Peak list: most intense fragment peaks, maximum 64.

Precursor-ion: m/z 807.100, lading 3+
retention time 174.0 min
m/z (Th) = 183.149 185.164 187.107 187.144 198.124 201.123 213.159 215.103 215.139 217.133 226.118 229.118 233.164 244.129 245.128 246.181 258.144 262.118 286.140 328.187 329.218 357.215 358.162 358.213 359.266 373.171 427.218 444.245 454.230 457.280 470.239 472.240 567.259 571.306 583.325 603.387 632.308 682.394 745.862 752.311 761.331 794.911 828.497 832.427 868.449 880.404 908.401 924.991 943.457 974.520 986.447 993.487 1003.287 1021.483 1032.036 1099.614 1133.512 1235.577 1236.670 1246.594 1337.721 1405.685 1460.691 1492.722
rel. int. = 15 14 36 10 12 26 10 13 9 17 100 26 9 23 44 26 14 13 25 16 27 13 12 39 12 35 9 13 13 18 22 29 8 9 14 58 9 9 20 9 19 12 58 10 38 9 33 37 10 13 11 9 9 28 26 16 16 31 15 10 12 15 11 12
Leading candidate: VSGIDVIFGGHTHDGVPQPFIVK - 99%
Chemical formula: C112H171N29O31; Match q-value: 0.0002; Source protein: Sulfur oxidation protein SoxB (soxB, Q8KDM5); Residues: 333-355; Organism: Chlorobaculum tepidum; Measured neutral mass: 2418.278 Da; Residues whose order the peaks leave open: V1-S2, G9-H11, D14-G15, P17-Q18, P19-F20, V22-K23
Annotated peaks:
226.118	b3-18
828.497	y7
603.387	y5
245.128	internal PF
358.213	internal PFI
868.449	y16^2
924.991	y17^2
187.107	b2
373.171	internal SGID
472.240	b5
329.218	a4
201.123	internal ID-28
1032.036	y19^2
229.118	internal ID
246.181	y2
286.140	internal GID
244.129	b3
470.239	internal PQPF
457.280	internal PFIV
217.133	internal PF-28
1099.614	y10
328.187	internal IDV
1236.670	y11
185.164	internal VI-28
583.325	internal PQPFI
258.144	internal SGI
215.103	internal DV
974.520	y18^2
454.230	b5-18
262.118	internal FGG
357.215	b4
444.245	a5
359.266	y3
1337.721	y12
794.911	y15^2
1492.722	b15
213.159	internal VI
571.306	b6
682.394	internal PQPFIV

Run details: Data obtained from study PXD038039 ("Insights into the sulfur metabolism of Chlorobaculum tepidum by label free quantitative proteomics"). Organism(s): Chlorobaculum tepidum TLS. Sample details: material: whole cell lysate; time: 20 hours post incubation. The proteins had been digested by trypsin. Precursor fragmentation: HCD.